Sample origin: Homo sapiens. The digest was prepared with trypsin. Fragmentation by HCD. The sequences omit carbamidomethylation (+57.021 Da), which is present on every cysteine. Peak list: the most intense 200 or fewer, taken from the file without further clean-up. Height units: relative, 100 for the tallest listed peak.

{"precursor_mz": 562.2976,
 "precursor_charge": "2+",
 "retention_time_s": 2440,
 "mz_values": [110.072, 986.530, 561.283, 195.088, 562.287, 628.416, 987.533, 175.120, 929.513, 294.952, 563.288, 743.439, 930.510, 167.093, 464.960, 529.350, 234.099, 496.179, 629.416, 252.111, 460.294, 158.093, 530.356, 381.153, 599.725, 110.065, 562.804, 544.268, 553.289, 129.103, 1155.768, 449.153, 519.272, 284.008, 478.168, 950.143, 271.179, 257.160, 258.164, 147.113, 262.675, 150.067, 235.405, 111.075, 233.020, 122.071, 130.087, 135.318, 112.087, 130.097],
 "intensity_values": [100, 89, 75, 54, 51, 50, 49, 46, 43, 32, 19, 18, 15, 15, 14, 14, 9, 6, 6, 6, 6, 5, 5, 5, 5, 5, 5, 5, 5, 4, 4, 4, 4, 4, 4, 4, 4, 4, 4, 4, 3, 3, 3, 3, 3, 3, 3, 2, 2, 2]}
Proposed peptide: HGGEN(deam)VAAVLR - 99%
Precursor error: +2.2 ppm; Intensity explained: 67%; Bonds covered: 7 of 10; From protein: 2-hydroxyacyl-CoA lyase 2 (ILVBL, A1L0T0); Protein's organism: Homo sapiens; Observed mass: 1122.581 Da; Residues whose order the peaks leave open: A7-L10
Labelled peaks: immonium H = 110.072 | y10 = 986.530 | b2 = 195.088 | y6 = 628.416 | y10 M+1 = 987.533 | y1 = 175.120 | y9 = 929.513 | y7 = 743.439 | y9 M+1 = 930.510 | a2 = 167.093 | y5 = 529.350 | b3-H2O = 234.099 | b5 = 496.179 | y6 M+1 = 629.416 | b3 = 252.111 | y1-NH3 = 158.093 | y5 M+1 = 530.356 | b4 = 381.153 | p-H2O²⁺ = 553.289 | b5-H2O = 478.168 | y2-NH3 = 271.179 | immonium H M+1 = 111.075 | immonium R-NH3 = 112.087